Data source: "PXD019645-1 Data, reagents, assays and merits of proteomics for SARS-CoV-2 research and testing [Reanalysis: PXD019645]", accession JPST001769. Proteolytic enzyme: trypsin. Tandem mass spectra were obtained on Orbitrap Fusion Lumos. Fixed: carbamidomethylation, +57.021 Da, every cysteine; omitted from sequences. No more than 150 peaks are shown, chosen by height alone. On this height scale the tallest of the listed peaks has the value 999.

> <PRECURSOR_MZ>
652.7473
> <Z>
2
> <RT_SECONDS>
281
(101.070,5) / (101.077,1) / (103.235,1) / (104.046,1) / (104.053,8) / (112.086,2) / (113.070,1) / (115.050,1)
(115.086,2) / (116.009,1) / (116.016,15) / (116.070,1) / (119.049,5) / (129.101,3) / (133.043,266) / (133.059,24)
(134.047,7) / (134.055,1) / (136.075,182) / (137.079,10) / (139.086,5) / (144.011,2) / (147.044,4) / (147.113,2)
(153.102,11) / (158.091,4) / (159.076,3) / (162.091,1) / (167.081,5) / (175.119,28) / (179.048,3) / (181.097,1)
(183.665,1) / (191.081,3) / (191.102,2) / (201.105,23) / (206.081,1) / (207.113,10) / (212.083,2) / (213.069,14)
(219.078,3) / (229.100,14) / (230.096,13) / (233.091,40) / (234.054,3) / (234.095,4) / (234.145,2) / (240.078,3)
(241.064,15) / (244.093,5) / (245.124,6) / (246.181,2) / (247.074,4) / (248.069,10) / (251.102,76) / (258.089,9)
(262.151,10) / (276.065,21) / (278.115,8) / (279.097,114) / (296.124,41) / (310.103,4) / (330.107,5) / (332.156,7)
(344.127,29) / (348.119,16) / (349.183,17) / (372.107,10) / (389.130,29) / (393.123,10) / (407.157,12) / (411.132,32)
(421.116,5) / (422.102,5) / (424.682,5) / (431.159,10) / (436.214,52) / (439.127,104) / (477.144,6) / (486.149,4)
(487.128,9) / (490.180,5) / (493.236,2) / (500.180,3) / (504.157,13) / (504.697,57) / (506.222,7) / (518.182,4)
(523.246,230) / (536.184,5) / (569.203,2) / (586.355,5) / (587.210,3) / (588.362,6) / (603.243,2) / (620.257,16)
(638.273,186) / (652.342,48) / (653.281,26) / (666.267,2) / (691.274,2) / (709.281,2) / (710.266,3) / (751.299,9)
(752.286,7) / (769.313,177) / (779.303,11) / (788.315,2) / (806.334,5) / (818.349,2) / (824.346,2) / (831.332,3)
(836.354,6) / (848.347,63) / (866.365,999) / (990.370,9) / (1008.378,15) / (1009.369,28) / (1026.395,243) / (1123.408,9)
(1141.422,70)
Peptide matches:
* YDCPMDSSSSR: secure
Modified residues: only the fixed ones
Mass error: -0.7 ppm
Intensity explained: 87%
Cleavages seen: 10 of 10
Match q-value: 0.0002
Fragment assignments:
104.053,imm. M
112.086,imm. R-NH3
133.043,imm. C(cam)
134.047,imm. C(cam) M+1
136.075,imm. Y
137.079,imm. Y M+1
158.091,y(1)-NH3
175.119,y(1)
201.105,int. PM-CO
219.078,int. MD-CO
229.100,int. PM
230.096,int. CP-CO
245.124,y(2)-NH3
247.074,int. MD
248.069,int. DC-CO
251.102,a(2)
258.089,int. CP
262.151,y(2)
276.065,int. DC
279.097,b(2)
332.156,y(3)-NH3
344.127,int. PMD
349.183,y(3)
389.130,int. CPM
411.132,a(3)
421.116,b(3)-H2O
424.682,y(8)-H2O^2
431.159,int. PMDS
436.214,y(4)
439.127,b(3)
504.157,int. DCPM
504.697,y(9)-H2O^2
506.222,y(5)-NH3
523.246,y(5)
536.184,b(4)
620.257,y(6)-H2O
638.273,y(6)
751.299,y(7)-H2O
752.286,y(7)-NH3
769.313,y(7)
848.347,y(8)-H2O
866.365,y(8)
1008.378,y(9)-H2O
1009.369,y(9)-NH3
1026.395,y(9)
1123.408,y(10)-H2O
1141.422,y(10)